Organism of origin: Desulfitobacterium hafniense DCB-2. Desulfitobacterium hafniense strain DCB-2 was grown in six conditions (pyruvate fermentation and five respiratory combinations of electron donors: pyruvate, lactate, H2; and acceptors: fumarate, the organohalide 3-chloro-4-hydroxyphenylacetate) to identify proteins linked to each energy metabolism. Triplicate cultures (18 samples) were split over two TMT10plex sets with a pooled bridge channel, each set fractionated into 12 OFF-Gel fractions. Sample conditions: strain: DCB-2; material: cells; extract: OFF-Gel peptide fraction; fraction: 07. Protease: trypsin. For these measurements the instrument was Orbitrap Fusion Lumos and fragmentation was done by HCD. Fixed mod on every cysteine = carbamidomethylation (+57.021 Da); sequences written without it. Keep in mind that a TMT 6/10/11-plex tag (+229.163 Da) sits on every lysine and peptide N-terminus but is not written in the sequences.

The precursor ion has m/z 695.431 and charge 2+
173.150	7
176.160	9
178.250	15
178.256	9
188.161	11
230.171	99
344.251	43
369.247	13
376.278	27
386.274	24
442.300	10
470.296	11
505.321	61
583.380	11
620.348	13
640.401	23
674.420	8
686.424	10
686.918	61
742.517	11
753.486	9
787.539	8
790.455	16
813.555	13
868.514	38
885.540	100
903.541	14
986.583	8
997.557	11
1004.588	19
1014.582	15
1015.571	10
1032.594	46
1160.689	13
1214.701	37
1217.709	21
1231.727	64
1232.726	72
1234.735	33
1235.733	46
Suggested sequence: RTLGIDEK
How sure: secure, 99%
PTMs: only the fixed ones | Molecular formula: C55[13C]8H110N14[15N]2O18 | Monoisotopic mass: 1388.8393 Da | Explained intensity: 54% | Bonds covered: 6 of 7 | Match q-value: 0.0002 | Protein: Transcriptional regulator, AbrB family (Dhaf_0065, B8FY29) | Position in protein: 24-31 | Species: Desulfitobacterium hafniense
Fragment annotation: 376.28: y1; 505.32: y2; 620.35: y3; 790.46: y5; 903.54: y6; 1004.59: y7; 386.27: b1; 885.54: b6; 1014.58: b7; 986.58: y7-H2O; 470.30: b2-NH3; 583.38: b3-NH3; 640.40: b4-NH3; 753.49: b5-NH3; 868.51: b6-NH3; 997.56: b7-NH3; 686.42: precursor-H2O++; 686.92: precursor-NH3++; 230.17: intact tag